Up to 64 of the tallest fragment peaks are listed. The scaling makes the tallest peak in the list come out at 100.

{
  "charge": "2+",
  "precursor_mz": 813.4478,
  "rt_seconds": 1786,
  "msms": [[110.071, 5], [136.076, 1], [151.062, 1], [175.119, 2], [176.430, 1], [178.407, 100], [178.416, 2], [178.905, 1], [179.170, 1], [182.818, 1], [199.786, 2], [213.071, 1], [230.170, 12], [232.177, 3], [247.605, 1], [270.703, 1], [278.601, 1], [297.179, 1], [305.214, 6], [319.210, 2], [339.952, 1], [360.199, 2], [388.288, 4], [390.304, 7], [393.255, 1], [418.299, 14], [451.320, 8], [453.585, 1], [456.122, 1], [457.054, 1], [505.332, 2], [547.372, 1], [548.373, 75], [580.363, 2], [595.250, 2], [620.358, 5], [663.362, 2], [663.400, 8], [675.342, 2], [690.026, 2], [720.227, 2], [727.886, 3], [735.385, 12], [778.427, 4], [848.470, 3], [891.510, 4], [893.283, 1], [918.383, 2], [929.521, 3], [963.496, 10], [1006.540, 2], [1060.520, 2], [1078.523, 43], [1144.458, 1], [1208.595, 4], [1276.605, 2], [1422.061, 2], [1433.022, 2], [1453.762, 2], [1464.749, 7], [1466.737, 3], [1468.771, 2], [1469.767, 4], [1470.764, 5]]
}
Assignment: [TMTpro]-ISDDIDDPK[TMTpro], very high
Elemental formula: C58[13C]14H118N12[15N]4O25
Monoisotopic mass: 1624.8805 Da
Error: +0.3 ppm
Backbone bonds with an ion: 8 of 8
Measured neutral mass: 1624.881 Da
Order taken from the database: none
Annotated peaks: y2 (548.373); b7 (1078.523); b1 (418.299); b4 (735.385); b6 (963.496); y1 (451.320); y3 (663.400); a1 (390.304); cleaved tag (305.214); b3 (620.358); y8 (1208.595); y5 (891.510); y4 (778.427); b5 (848.470); y6 (1006.540); b7-H2O (1060.520); b2 (505.332)

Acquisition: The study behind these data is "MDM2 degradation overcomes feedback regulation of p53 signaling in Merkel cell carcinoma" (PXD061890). This sample is of Homo sapiens origin. Peptides were produced with trypsin as the protease. Peptides were fragmented with HCD and the spectra were recorded on Orbitrap Fusion Lumos.